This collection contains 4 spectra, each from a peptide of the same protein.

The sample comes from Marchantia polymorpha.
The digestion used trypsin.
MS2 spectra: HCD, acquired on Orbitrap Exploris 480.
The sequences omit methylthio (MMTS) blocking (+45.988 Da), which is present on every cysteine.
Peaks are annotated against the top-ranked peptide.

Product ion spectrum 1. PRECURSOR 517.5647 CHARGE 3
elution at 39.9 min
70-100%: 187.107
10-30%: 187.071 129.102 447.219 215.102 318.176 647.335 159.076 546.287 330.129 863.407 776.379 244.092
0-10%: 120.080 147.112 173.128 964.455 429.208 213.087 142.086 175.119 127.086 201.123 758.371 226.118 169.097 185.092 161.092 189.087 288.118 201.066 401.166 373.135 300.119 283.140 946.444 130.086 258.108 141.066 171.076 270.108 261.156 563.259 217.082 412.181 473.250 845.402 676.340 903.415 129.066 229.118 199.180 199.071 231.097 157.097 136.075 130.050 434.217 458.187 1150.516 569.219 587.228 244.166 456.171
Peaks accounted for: 147.112 is y1; 261.156 is y2; 318.176 is y3; 447.219 is y4; 546.287 is y5; 647.335 is y6; 776.379 is y7; 863.407 is y8; 964.455 is y9; 1150.516 is y11; 215.102 is b2; 330.129 is b3; 401.166 is b4; 458.187 is b5; 587.228 is b6; 129.102 is y1-H2O; 130.086 is y1-NH3; 429.208 is y4-H2O; 758.371 is y7-H2O; 845.402 is y8-H2O; 946.444 is y9-H2O; 569.219 is b6-H2O; 187.107 is a2; 129.066 is int AG; 159.076 is int DA-CO; 161.092 is int TS-CO; 171.076 is int TS-H2O; 173.128 is int TV-CO; 187.071 is int DA; 189.087 is int TS; 199.071 is int SE-H2O; 201.123 is int TV; 213.087 is int ET-H2O; 217.082 is int SE; 229.118 is int VE; 231.097 is int ET; 244.092 is int DAG; 258.108 is int AGE; 270.108 is int GET-H2O; 288.118 is int GET; 373.135 is int DAGE
Match: DVDAGETSETVEGNK
Estimated probability: 99%

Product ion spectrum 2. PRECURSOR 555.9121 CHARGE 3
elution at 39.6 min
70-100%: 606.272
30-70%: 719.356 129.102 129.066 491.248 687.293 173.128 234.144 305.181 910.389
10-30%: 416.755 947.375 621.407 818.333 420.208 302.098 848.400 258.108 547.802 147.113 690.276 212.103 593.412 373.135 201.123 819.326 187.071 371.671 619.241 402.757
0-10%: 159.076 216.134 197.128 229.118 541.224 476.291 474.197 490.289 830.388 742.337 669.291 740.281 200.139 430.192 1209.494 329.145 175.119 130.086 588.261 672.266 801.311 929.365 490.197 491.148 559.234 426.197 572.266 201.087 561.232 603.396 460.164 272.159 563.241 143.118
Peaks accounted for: 147.113 is y1; 234.144 is y2; 305.181 is y3; 420.208 is y4; 491.248 is y5; 606.272 is y6; 719.356 is y7; 848.400 is y8; 1209.494 is y11; 669.291 is y12++; 129.066 is b2; 258.108 is b3; 329.145 is b4; 572.266 is b6; 687.293 is b7; 818.333 is b8; 947.375 is b9; 129.102 is y1-H2O; 130.086 is y1-NH3; 216.134 is y2-H2O; 588.261 is y6-H2O; 830.388 is y8-H2O; 801.311 is b8-NH3; 929.365 is b9-H2O; 159.076 is int AS; 187.071 is int DA; 200.139 is int AK; 201.087 is int AE; 201.123 is int ID-CO; 229.118 is int ID; 302.098 is int DAD; 373.135 is int DADA; 430.192 is int AKDD; 490.197 is int KDDM
Match: GAEAKDDMEIDADASK
Estimated probability: 99%

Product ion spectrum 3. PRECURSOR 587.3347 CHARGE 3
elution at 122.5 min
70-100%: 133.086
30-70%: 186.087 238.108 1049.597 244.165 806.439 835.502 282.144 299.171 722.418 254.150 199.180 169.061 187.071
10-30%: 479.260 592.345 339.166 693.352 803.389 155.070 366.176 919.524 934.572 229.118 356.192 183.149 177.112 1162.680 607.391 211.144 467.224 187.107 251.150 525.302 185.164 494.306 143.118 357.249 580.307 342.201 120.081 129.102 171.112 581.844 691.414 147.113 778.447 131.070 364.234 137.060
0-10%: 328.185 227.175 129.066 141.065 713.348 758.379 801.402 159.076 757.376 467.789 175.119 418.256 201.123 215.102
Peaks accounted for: 147.113 is y1; 244.165 is y2; 357.249 is y3; 494.306 is y4; 607.391 is y5; 722.418 is y6; 835.502 is y7; 418.256 is y7++; 934.572 is y8; 467.789 is y8++; 1049.597 is y9; 525.302 is y9++; 1162.680 is y10; 581.844 is y10++; 187.071 is b2; 129.102 is y1-H2O; 169.061 is b2-H2O; 282.144 is b3-H2O; 339.166 is b4-H2O; 467.224 is b5-H2O; 580.307 is b6-H2O; 159.076 is a2; 299.171 is int LGQ; 328.185 is int IDV; 342.201 is int LID; 356.192 is int GLGQ; 364.234 is int LHL; 366.176 is int DLH; 479.260 is int LDLH
Match: EGLGQLIDVLDLHLPK
Estimated probability: 99%

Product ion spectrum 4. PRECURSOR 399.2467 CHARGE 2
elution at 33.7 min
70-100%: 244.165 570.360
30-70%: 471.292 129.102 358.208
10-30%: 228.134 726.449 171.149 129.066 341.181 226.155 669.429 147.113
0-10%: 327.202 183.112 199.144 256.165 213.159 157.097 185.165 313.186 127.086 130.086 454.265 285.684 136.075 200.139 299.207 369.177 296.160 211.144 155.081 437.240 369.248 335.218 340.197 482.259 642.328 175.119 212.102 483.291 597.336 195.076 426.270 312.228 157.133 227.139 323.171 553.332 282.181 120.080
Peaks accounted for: 147.113 is y1; 244.165 is y2; 358.208 is y3; 471.292 is y4; 570.360 is y5; 285.684 is y5++; 669.429 is y6; 335.218 is y6++; 726.449 is y7; 129.066 is b2; 228.134 is b3; 327.202 is b4; 129.102 is y1-H2O; 130.086 is y1-NH3; 226.155 is y2-H2O; 227.139 is y2-NH3; 340.197 is y3-H2O; 341.181 is y3-NH3; 454.265 is y4-NH3; 553.332 is y5-NH3; 200.139 is a3; 299.207 is a4; 157.097 is int GV; 171.149 is int VV-CO; 185.165 is int VL-CO; 199.144 is int VV; 212.102 is int NP; 213.159 is int VL; 256.165 is int GVV; 312.228 is int VVL; 369.248 is int GVVL; 426.270 is int VVLN
Match: AGVVLNPK
Estimated probability: 99%

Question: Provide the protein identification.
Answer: DEK-C domain-containing protein (AXG93_2958s1190, A0A176VFR9).

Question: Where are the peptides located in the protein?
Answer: GAEAKDDMEIDADASK (122-137), AGVVLNPK (173-180), EGLGQLIDVLDLHLPK (335-350), DVDAGETSETVEGNK (752-766).

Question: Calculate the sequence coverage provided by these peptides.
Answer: 7% (55 of 798 residues).